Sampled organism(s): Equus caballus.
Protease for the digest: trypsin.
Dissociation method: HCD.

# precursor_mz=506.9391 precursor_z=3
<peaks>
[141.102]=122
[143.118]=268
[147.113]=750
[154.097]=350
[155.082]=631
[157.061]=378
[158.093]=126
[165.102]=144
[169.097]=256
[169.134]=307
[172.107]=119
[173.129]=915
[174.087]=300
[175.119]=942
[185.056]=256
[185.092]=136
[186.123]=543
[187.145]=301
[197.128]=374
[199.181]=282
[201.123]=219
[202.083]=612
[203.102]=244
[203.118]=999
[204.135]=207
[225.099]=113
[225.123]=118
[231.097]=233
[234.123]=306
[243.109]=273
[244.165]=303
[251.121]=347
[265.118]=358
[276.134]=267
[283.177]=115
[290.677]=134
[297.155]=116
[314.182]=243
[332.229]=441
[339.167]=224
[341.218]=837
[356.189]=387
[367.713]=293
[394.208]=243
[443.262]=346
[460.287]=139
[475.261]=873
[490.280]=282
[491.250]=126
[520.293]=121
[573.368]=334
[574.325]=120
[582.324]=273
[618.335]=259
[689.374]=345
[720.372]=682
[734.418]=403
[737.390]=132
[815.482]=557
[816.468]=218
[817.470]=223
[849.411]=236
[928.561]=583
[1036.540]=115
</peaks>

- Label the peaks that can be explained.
  147.113 (y1), 174.087 (a2), 185.056 (b2-NH3), 202.083 (b2), 314.182 (int QGK), 332.229 (y3), 443.262 (y4-NH3), 460.287 (y4), 520.293 (y9-NH3++), 573.368 (y5), 815.482 (y7), 928.561 (y8)

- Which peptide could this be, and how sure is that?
  NSNFQLNQLQGKK
Match confidence: 99%
Alternatives: none close

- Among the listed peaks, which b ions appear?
  b2.

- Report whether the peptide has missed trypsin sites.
  Missed cleavage count: 1; located after K12.

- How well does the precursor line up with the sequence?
  The calculated m/z equals 506.9390; accordingly, the error equals +0.3 ppm.

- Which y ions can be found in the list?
  y1, y3, y4, y5, y7 and y8.